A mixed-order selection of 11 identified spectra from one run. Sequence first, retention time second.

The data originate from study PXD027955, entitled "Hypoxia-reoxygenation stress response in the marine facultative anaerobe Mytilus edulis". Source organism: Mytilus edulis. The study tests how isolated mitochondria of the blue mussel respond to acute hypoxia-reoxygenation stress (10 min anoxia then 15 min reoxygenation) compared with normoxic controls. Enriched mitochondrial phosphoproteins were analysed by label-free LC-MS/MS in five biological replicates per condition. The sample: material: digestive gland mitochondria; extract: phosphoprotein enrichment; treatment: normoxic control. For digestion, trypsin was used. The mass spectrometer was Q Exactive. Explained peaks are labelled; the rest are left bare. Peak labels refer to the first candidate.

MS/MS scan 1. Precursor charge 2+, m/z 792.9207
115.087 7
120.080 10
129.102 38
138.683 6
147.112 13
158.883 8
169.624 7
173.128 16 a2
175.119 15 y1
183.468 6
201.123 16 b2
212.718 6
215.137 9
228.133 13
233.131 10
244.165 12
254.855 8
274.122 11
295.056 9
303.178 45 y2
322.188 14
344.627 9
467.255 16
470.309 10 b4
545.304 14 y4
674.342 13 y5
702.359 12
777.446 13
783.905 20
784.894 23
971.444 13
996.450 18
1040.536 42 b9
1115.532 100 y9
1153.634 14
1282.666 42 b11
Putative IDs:
1. LSLRPSQEELEQR (99%)
Retention time: 57.7 min

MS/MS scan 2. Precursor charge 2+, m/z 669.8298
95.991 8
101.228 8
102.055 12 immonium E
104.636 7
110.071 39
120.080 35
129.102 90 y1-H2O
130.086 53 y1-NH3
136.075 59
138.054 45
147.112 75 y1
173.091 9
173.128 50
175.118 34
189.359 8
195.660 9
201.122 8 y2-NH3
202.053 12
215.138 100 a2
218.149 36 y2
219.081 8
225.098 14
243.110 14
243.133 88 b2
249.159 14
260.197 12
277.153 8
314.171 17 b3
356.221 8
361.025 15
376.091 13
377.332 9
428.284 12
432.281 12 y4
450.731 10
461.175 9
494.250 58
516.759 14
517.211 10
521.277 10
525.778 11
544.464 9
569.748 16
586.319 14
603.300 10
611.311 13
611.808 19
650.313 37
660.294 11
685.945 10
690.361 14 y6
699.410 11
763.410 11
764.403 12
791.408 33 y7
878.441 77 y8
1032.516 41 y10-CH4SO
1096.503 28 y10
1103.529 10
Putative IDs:
1. LEAM(+15.99)STEETLAK (99%)
Retention time: 43.8 min

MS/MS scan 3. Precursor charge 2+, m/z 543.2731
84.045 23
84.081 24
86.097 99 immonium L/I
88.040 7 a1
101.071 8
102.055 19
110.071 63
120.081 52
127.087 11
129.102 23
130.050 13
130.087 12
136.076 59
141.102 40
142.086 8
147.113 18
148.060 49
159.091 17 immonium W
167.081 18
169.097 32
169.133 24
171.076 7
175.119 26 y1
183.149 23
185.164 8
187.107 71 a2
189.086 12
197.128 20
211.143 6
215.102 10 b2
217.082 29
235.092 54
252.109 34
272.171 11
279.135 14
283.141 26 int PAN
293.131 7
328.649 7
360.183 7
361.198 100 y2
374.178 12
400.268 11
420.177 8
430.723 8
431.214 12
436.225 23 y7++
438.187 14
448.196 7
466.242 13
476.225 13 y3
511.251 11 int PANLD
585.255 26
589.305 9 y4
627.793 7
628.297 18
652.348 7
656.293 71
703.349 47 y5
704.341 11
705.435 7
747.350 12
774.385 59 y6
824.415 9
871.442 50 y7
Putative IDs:
1. DVPANLDWR (99%)
Retention time: 87.1 min

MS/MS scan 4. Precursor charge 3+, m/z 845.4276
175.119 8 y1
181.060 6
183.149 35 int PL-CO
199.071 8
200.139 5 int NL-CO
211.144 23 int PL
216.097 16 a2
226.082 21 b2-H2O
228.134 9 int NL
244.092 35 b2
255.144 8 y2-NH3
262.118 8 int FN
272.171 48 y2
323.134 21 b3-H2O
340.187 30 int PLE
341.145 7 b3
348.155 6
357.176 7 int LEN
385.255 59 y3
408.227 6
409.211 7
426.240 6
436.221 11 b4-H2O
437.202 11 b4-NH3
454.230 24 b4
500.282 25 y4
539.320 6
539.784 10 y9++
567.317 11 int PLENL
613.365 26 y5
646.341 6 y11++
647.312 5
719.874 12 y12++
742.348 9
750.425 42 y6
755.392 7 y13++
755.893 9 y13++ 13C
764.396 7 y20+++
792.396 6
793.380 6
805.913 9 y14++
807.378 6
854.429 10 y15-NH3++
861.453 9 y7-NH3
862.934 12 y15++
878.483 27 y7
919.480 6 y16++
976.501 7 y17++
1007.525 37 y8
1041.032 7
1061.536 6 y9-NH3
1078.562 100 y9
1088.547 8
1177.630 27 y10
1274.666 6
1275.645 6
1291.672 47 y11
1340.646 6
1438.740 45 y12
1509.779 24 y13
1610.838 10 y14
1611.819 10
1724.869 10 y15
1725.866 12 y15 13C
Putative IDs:
1. ENPLENLNTAFNVAEQHLDIPR (99%)
Retention time: 144.6 min

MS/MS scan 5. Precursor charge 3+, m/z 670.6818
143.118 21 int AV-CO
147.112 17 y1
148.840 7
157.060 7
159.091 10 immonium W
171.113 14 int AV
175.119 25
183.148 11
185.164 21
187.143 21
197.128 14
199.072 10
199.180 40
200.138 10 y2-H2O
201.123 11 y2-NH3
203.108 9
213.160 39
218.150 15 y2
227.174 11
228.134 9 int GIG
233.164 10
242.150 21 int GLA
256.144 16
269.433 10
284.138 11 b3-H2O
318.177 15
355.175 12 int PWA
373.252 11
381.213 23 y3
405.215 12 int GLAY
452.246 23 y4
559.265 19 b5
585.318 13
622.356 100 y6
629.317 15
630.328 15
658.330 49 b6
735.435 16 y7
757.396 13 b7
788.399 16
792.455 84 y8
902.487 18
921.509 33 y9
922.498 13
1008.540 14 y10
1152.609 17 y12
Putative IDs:
1. FGPWAVVTGSSEGIGLAYAK (99%)
Retention time: 125.7 min

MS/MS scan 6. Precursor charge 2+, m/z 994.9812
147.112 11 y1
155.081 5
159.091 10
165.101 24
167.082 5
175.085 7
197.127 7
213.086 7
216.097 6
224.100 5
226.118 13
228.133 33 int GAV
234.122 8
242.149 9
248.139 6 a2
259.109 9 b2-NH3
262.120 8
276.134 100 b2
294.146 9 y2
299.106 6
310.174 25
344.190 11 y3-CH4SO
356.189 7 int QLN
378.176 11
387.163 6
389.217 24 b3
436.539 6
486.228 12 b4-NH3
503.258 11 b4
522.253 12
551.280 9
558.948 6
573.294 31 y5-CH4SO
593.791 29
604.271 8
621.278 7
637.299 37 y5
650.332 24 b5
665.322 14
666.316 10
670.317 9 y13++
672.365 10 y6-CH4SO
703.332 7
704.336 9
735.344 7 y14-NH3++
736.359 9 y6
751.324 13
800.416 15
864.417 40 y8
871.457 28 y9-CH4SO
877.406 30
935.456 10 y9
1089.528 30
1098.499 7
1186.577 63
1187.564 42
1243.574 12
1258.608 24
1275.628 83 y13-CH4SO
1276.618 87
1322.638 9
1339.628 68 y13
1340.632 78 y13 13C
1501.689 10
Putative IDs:
1. FQLNFPGSYAGAVTQNM(+15.99)K (99%)
Retention time: 101.3 min

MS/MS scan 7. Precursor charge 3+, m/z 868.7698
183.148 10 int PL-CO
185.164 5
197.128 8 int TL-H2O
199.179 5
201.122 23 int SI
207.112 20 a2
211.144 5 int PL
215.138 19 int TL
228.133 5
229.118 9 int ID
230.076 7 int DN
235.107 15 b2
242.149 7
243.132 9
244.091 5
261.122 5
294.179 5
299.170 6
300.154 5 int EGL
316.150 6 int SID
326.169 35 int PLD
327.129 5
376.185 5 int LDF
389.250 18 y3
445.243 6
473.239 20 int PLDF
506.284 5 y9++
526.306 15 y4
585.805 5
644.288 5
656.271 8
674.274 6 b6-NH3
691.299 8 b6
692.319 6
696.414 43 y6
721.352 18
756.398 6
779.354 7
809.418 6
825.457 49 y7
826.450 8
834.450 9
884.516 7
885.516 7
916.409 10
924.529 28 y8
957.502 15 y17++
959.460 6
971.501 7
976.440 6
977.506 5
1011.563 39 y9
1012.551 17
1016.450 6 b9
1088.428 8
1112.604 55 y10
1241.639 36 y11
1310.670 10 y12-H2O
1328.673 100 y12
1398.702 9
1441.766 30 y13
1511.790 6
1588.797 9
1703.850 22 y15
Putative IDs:
1. FSIDNNPLDFLSETSVEGLHTLR (99%)
Retention time: 146.3 min

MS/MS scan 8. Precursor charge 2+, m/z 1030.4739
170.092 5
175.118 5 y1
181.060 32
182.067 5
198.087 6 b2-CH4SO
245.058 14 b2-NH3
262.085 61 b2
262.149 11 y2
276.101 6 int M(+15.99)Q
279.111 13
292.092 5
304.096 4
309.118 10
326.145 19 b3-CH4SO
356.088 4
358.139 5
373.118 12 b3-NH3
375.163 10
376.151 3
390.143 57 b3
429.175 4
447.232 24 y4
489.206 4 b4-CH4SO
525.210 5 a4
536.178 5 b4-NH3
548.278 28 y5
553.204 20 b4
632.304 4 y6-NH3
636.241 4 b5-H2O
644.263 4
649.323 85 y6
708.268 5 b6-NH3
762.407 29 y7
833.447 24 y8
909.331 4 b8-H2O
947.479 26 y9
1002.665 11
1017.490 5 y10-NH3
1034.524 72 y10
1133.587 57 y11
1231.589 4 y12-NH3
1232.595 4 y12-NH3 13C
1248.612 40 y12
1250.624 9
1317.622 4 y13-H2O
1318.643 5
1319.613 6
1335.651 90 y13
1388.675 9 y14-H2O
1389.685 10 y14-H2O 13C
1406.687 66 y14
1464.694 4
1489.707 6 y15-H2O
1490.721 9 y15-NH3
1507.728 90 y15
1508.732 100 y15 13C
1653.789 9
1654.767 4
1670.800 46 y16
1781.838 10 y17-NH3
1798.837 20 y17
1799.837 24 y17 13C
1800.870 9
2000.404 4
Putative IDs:
1. NM(+15.99)QYTASDVSNAITTGQSR (99%)
Retention time: 74.4 min

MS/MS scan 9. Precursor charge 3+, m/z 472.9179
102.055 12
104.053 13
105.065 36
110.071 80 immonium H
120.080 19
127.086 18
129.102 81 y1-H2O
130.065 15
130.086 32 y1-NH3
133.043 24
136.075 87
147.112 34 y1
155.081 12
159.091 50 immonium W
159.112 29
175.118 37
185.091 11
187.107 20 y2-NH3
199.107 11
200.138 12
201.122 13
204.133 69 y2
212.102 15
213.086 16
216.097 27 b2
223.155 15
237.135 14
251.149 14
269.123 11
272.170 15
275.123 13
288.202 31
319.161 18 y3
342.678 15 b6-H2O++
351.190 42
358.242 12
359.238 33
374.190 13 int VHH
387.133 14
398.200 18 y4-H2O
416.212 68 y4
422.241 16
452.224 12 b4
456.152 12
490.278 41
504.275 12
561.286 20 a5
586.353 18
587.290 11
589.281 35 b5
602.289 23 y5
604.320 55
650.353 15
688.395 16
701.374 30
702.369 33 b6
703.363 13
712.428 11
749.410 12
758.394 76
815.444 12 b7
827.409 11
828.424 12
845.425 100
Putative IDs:
1. SQVHHIIWPDGK (99%)
Retention time: 44.4 min

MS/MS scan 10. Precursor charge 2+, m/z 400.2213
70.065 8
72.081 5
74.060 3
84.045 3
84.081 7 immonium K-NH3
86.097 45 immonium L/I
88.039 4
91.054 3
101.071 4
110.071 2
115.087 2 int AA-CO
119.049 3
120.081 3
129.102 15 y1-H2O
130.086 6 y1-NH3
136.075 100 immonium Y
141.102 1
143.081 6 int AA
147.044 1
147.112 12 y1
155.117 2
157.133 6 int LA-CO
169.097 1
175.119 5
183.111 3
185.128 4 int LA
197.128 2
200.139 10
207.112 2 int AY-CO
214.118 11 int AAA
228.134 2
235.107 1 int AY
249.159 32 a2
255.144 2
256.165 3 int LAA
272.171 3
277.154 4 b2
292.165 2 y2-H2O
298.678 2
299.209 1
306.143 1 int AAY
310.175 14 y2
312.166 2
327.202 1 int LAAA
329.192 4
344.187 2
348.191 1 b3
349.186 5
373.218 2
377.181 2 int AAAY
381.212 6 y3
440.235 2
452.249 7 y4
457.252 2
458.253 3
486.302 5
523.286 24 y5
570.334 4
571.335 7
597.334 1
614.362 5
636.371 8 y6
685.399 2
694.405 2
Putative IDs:
1. YLAAAYK (99%)
Retention time: 33.0 min

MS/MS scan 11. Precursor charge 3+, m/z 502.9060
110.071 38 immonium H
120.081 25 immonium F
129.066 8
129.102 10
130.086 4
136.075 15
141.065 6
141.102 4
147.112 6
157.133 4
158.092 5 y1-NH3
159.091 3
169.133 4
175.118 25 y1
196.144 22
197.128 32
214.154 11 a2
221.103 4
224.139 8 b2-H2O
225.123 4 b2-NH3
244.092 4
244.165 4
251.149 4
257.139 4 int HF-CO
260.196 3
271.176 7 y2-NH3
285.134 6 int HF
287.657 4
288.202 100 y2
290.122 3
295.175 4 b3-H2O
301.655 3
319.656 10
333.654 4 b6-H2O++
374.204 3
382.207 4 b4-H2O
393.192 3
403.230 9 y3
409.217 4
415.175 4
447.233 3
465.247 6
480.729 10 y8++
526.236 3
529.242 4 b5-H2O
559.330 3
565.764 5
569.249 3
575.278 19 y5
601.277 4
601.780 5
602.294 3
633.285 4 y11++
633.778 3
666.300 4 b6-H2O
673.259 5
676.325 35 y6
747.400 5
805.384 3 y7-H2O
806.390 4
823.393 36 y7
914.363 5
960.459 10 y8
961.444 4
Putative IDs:
1. QLASM(+15.99)HFTGDDIR (99%)
Retention time: 50.8 min